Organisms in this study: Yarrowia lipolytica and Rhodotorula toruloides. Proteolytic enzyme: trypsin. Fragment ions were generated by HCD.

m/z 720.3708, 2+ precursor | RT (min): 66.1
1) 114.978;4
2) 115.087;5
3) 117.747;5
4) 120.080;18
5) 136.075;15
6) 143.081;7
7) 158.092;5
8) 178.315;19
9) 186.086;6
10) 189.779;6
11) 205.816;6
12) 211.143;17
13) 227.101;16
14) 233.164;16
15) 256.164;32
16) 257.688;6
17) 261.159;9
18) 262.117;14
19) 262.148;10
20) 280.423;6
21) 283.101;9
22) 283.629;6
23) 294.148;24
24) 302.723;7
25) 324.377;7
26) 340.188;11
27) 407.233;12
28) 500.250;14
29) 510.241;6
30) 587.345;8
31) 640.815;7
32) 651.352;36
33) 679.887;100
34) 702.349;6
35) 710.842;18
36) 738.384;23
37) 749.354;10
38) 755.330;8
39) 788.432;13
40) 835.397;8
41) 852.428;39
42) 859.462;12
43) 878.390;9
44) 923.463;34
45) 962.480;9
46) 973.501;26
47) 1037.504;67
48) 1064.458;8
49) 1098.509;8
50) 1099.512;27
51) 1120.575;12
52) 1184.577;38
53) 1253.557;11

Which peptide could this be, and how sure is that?
AALFNANSPFIM[Oxidation]K [99%]

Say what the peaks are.
  294.15 y2
  407.23 y3
  651.35 y5
  738.38 y6
  852.43 y7
  923.46 y8
  1037.50 y9
  1184.58 y10
  143.08 b2
  256.16 b3
  702.35 b7
  788.43 y7-CH4SO
  835.40 y7-NH3
  859.46 y8-CH4SO
  1120.58 y10-CH4SO
  640.82 y11-NH3++
  500.25 b5-NH3
  115.09 a2
  158.09 NA-CO internal
  186.09 NA internal
  233.16 LF-CO internal
  261.16 LF internal
  262.12 FN internal
  120.08 immonium F

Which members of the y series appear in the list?
y2, y3, y5, y6, y7, y8, y9 and y10.